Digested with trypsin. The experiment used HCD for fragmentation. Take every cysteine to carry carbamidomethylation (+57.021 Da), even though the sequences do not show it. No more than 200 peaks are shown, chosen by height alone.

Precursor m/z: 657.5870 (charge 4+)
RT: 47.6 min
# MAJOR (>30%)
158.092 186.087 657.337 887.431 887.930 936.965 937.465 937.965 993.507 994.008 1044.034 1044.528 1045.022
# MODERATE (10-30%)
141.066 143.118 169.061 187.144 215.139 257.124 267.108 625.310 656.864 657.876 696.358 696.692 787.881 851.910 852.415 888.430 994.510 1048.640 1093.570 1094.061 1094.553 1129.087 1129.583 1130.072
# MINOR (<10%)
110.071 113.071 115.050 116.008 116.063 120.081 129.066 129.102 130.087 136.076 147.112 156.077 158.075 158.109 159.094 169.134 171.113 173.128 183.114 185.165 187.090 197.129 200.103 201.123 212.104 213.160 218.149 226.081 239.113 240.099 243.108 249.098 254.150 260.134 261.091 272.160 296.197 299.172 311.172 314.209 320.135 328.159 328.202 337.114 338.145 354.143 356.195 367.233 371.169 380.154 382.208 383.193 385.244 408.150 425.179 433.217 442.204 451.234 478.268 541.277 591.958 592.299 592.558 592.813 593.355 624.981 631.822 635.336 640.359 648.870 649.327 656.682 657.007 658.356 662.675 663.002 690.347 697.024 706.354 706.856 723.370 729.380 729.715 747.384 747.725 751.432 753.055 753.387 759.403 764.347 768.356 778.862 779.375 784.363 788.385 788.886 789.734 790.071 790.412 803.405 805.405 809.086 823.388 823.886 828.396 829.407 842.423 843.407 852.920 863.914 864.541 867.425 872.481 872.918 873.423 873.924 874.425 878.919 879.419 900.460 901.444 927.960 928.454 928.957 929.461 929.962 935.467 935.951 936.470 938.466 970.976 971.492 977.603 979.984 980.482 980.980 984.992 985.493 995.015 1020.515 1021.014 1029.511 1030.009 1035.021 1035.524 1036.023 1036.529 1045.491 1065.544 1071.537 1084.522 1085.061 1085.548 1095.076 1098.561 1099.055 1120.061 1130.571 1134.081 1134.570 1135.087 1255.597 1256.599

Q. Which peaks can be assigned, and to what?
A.
120.081: imm(F)
129.066: int(AG)
129.102: y1-H2O
130.087: y1-NH3
136.076: imm(Y)
143.118: int(AV-CO)
147.112: y1
158.092: a2
159.094: a2 isotope
169.061: b2-NH3
171.113: int(AV)
185.165: int(IV-CO)
186.087: b2
187.090: b2 isotope
187.144: int(TI-CO)
197.129: int(TI-H2O)
200.103: int(QA)
201.123: y2-NH3
213.160: int(IV)
215.139: int(TI)
218.149: y2
226.081: b3-NH3
243.108: b3
254.150: int(AVT-H2O)
257.124: int(AGQ)
272.160: int(AVT)
296.197: int(VTI-H2O)
299.172: int(QAV)
314.209: int(VTI)
354.143: b4-NH3
356.195: int(GQAV)
371.169: b4
385.244: int(AVTI)
425.179: b5-NH3
433.217: int(RFE)
442.204: b5
541.277: b6
591.958: y14^3
624.981: y15^3
625.310: y15^3 isotope
662.675: y16^3
696.358: y17^3
696.692: y17^3 isotope
697.024: y17^3 2nd isotope
706.354: y11^2
706.856: y11^2 isotope
729.380: y18^3
729.715: y18^3 isotope
753.055: y19^3
753.387: y19^3 isotope
779.375: y12-NH3^2
787.881: y12^2
788.385: y12^2 isotope
788.886: y12^2 2nd isotope
843.407: y13-NH3^2
851.910: y13^2
852.415: y13^2 isotope
852.920: y13^2 2nd isotope
878.919: y14-NH3^2
879.419: y14-NH3^2 isotope
887.431: y14^2
887.930: y14^2 isotope
888.430: y14^2 2nd isotope
900.460: y7
927.960: y15-H2O^2
928.454: y15-NH3^2
928.957: y15-NH3^2 isotope
929.461: y15-NH3^2 2nd isotope
929.962: y15-NH3^2 3rd isotope
936.965: y15^2
937.465: y15^2 isotope
937.965: y15^2 2nd isotope
938.466: y15^2 3rd isotope
984.992: y16-NH3^2
985.493: y16-NH3^2 isotope
993.507: y16^2
994.008: y16^2 isotope
994.510: y16^2 2nd isotope
995.015: y16^2 3rd isotope
1029.511: y8
1035.021: y17-H2O^2
1035.524: y17-NH3^2
1036.023: y17-NH3^2 isotope
1036.529: y17-NH3^2 2nd isotope
1044.034: y17^2
1044.528: y17^2 isotope
1045.022: y17^2 2nd isotope
1085.061: y18-NH3^2
1093.570: y18^2
1129.087: y19^2
1129.583: y19^2 isotope
1255.597: y10
1256.599: y10 isotope

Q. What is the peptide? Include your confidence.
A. NAGQAVTIVAQYRPEEYSRFEAK (0.99)

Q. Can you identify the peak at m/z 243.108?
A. The peak at m/z 243.108 is the ion b3, which here means the first 3 residues (NAG), charge 1+.

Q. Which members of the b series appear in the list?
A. b2, b3, b4, b5 and b6.